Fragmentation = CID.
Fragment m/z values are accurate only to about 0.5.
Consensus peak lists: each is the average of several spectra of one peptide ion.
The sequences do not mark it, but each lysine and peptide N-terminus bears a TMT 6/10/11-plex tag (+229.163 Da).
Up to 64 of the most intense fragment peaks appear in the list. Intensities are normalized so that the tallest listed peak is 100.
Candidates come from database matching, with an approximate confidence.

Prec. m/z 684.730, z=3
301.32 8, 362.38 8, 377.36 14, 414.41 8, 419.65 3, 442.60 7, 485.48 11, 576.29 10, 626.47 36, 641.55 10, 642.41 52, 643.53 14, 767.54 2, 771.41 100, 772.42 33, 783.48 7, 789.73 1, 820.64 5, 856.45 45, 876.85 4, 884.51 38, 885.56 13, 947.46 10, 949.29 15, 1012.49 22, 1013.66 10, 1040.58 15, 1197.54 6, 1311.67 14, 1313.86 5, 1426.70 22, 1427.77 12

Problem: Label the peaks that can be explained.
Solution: 626.47 y(3) +HLK, 856.45 y(5) +DD, 485.48 y(6)^2 +L, 1040.58 y(7) +A, 641.55 y(9)^2 +LQ, 876.85 y(13)^2, 301.32 b(1) +A, 414.41 b(2) +L, 642.41 b(4) +LD, 771.41 b(5) +E, 884.51 b(6) +L, 1012.49 b(7) +Q, 1311.67 b(10) +ALD, 1426.70 b(11) +D, 576.29 y(8)-NH3^2 or y(8)-H2O^2, 643.53 b(4)+i, 772.42 b(5)+i, 885.56 b(6)+i, 1013.66 b(7)+i, 1427.77 b(11)+i

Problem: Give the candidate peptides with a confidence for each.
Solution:
#1 ALLDELQALDDHLK, probability 99%